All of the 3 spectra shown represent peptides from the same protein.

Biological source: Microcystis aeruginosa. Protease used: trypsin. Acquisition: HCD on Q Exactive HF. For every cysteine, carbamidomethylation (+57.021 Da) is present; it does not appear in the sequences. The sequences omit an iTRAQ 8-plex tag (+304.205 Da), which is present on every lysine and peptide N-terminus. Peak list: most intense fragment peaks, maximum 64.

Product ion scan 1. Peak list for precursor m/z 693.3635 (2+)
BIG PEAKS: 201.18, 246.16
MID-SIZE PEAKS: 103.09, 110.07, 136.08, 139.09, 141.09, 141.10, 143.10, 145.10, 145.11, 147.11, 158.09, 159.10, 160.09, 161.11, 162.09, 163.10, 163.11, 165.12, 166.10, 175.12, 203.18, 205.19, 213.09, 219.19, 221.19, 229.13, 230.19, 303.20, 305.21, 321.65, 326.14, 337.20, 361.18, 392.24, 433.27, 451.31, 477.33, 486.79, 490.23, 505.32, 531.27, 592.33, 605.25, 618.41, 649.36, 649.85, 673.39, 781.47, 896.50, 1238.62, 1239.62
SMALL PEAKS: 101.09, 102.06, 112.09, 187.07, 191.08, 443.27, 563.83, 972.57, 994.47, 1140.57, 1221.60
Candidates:
  SIIYN[Deamidated]EDAR	99%
Labelled peaks: 175.12 (y1), 246.16 (y2), 361.18 (y3), 490.23 (y4), 605.25 (y5), 994.47 (y8), 392.24 (b1), 505.32 (b2), 618.41 (b3), 781.47 (b4), 896.50 (b5), 1140.57 (b7), 158.09 (y1-17), 229.13 (y2-17), 477.33 (a2), 102.06 (imm(E)), 112.09 (imm(R-17)), 136.08 (imm(Y)), 305.21 (cleaved tag)

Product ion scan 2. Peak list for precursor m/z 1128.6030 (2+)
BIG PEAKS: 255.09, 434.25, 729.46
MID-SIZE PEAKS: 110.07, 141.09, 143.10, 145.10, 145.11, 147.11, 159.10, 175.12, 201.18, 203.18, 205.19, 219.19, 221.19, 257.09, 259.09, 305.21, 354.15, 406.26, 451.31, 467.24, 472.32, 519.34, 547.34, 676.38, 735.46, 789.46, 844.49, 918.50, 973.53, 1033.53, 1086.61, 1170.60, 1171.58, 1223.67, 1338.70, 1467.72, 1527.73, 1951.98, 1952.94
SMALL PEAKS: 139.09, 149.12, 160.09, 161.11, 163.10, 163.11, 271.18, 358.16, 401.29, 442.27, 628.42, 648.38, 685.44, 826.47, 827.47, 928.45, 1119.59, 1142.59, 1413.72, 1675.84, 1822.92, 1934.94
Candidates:
  EIELEDHIEN[Deamidated]TGVALIR	99%
Labelled peaks: 175.12 (y1), 401.29 (y3), 472.32 (y4), 628.42 (y6), 729.46 (y7), 844.49 (y8), 973.53 (y9), 1086.61 (y10), 1223.67 (y11), 1338.70 (y12), 1467.72 (y13), 1822.92 (y16), 434.25 (b1), 547.34 (b2), 676.38 (b3), 789.46 (b4), 918.50 (b5), 1033.53 (b6), 1170.60 (b7), 1527.73 (b10), 928.45 (b14^2+), 271.18 (y2-17), 826.47 (y8-18), 827.47 (y8-17), 1951.98 (b15-17), 406.26 (a1), 519.34 (a2), 648.38 (a3), 1142.59 (a7), 1119.59 (precursor-18^2+), 358.16 (int LED), 110.07 (imm(H)), 305.21 (cleaved tag)

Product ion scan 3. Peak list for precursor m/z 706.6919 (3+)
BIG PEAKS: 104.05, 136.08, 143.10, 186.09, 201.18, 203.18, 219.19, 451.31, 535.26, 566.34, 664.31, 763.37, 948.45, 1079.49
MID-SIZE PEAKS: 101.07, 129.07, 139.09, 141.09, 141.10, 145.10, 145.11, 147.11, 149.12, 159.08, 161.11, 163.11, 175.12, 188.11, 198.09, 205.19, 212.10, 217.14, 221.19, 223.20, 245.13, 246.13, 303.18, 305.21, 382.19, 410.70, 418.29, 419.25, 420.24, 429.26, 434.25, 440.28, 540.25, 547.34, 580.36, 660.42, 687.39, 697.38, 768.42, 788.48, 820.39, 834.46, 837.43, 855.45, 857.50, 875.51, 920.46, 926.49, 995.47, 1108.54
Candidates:
  DDEVGQMIASAMDK	99%
Labelled peaks: 451.31 (y1), 566.34 (y2), 697.38 (y3), 768.42 (y4), 855.45 (y5), 926.49 (y6), 420.24 (b1), 535.26 (b2), 664.31 (b3), 763.37 (b4), 820.39 (b5), 948.45 (b6), 1079.49 (b7), 920.46 (a6), 101.07 (imm(Q)), 104.05 (imm(M)), 305.21 (cleaved tag)

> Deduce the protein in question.
Chaperonin GroEL (groEL1, B0JUI2).

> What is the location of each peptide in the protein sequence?
SIIYNEDAR (4-12), EIELEDHIENTGVALIR (58-74), DDEVGQMIASAMDK (154-167).

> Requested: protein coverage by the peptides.
7% (40 of 541 residues).